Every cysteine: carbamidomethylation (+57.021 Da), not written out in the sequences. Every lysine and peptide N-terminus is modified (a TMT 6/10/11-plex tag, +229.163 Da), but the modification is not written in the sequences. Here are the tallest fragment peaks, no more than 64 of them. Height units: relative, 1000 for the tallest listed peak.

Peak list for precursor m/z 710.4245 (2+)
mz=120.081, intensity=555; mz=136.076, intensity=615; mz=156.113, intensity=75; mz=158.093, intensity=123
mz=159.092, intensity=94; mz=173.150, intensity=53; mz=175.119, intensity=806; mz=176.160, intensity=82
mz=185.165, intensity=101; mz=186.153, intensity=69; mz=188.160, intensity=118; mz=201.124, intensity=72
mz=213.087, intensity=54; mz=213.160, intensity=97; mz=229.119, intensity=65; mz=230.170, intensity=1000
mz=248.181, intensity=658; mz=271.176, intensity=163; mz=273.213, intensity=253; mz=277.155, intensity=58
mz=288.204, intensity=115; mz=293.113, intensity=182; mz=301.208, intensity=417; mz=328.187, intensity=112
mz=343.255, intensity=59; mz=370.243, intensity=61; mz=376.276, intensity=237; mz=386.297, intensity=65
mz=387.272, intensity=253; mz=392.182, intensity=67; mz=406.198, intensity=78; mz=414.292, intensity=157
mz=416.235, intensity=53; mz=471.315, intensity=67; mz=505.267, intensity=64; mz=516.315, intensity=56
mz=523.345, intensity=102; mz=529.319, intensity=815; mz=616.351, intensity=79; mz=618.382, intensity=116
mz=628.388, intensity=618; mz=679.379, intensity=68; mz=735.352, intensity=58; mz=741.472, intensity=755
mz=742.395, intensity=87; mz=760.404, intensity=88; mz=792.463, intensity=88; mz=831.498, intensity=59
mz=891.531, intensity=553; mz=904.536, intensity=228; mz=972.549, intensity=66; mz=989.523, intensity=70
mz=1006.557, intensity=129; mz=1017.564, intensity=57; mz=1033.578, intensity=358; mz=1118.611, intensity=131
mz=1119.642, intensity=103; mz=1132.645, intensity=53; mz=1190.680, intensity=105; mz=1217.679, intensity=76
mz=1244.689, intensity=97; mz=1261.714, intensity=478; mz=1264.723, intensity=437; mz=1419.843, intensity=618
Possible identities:
#1 ALDVLYEVIR | 0.99
Modified residues: only the fixed ones | Molecular formula: C63[13C]4H111N14[15N]O18 | Monoisotopic mass: 1418.8336 Da | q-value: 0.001 | Observed mass: 1418.834 Da | Residues the ladder does not order: none
Ion assignments: Y immonium 136.076 | y1-NH3+ 158.093 | y1+ 175.119 | VL-CO internal 185.165 | LD-CO internal 201.124 | VL internal 213.160 | LD internal 229.119 | tag ion 230.170 | y2-NH3+ 271.176 | a1+ 273.213 | LY internal 277.155 | y2+ 288.204 | YE internal 293.113 | b1+ 301.208 | LDV internal 328.187 | y3-NH3+ 370.243 | a2+ 386.297 | y3+ 387.272 | YEV internal 392.182 | LYE internal 406.198 | b2+ 414.292 | VLYE internal 505.267 | y4+ 516.315 | b3+ 529.319 | b4+ 628.388 | y5+ 679.379 | b5+ 741.472 | y6+ 792.463 | y7+ 891.531 | b6+ 904.536 | y8-NH3+ 989.523 | y8+ 1006.557 | b7+ 1033.578 | y9+ 1119.642 | b8+ 1132.645 | parent+ 1419.843

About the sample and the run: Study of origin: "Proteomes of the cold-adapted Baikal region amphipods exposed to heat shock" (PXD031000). Recorded for this sample: organism: Eulimnogammarus cyaneus; material: whole body; mixed conditions: heat shock (24.6 °C, 24 h), control 6 °C before and after exposition, pooled reference. The proteins were cleaved with trypsin. Which instrument? Q Exactive. Note that fragments of known charge are reported as if singly charged.